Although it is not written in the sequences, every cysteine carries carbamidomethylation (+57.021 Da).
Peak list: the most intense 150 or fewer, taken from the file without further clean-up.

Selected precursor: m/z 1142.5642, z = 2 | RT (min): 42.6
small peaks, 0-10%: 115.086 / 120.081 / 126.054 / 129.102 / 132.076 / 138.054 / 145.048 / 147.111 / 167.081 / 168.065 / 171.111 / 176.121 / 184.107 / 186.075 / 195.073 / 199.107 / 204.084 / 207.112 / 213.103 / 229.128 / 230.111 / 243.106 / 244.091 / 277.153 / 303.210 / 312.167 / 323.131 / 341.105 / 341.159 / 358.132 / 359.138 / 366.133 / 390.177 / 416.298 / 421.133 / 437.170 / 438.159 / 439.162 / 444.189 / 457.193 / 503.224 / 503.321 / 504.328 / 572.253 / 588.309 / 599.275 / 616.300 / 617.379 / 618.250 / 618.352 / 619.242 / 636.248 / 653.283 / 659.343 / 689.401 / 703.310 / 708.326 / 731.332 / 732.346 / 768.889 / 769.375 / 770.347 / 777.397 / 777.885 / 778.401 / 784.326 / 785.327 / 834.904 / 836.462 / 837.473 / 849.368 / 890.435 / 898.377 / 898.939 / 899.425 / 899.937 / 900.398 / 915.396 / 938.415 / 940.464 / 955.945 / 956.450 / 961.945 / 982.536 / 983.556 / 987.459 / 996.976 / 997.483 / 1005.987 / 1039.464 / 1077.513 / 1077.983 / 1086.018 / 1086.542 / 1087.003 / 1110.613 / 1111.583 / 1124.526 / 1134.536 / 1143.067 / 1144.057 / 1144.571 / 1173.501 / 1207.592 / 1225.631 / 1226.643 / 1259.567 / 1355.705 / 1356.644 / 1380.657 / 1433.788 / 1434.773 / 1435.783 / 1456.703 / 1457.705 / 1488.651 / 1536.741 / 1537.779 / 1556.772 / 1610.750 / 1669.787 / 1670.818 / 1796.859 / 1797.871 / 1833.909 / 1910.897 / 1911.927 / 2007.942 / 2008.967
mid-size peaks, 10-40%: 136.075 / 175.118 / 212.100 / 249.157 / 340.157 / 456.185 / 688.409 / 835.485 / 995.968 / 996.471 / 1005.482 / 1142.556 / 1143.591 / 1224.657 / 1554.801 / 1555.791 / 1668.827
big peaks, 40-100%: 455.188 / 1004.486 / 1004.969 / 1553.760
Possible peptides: {"LYPNQDPTMNQFFANSLKR": 0.99}
PTMs: none
Molecular formula: C102H154N28O30S
Precursor error: +1.4 ppm
Explained intensity: 56%
Bonds covered: 17 of 18
Neutral mass: 2283.114 Da
Residues the ladder does not order: P7-T8
Fragment ions:
175.12: y1
303.21: y2
416.30: y3
503.32: y4
617.38: y5
688.41: y6
835.49: y7
982.54: y8
1110.61: y9
1224.66: y10
1355.71: y11
1553.76: y13
777.40: y13²⁺
1668.83: y14
834.90: y14²⁺
1796.86: y15
898.94: y15²⁺
1910.90: y16
955.95: y16²⁺
2007.94: y17
1004.49: y17²⁺
1086.02: y18²⁺
277.15: b2
616.30: b5
731.33: b6
1536.74: y13-NH3
768.89: y13-NH3²⁺
890.44: y15-NH3²⁺
995.97: y17-NH3²⁺
1077.51: y18-NH3²⁺
599.28: b5-NH3
249.16: a2
588.31: a5
1142.56: prec²⁺
171.11: PT-CO internal
184.11: PN-CO internal
199.11: PT internal
212.10: PN internal
243.11: NQ internal
244.09: QD internal
358.13: NQD internal
390.18: NQF internal
444.19: PTMN internal
455.19: PNQD internal
503.22: YPNQ internal
653.28: PNQDPT internal
120.08: F immonium
136.08: Y immonium
176.12: y1 iso1
213.10: PN internal iso1
359.14: NQD internal iso1
504.33: y4 iso1
956.45: y16²⁺ iso1
996.47: y17-NH3²⁺ iso1
996.98: y17-NH3²⁺ iso2
997.48: y17-NH3²⁺ iso3
1143.07: prec²⁺ iso1
1797.87: y15 iso1

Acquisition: organism=Arabidopsis thaliana. The sample: strain: Col-0; material: seedling nuclei; time: 15-day-old seedlings; medium: MS medium with 1% sucrose; extract: nuclear protein extract. The protein sample was treated with trypsin for digestion. Acquisition was done on Q Exactive Plus.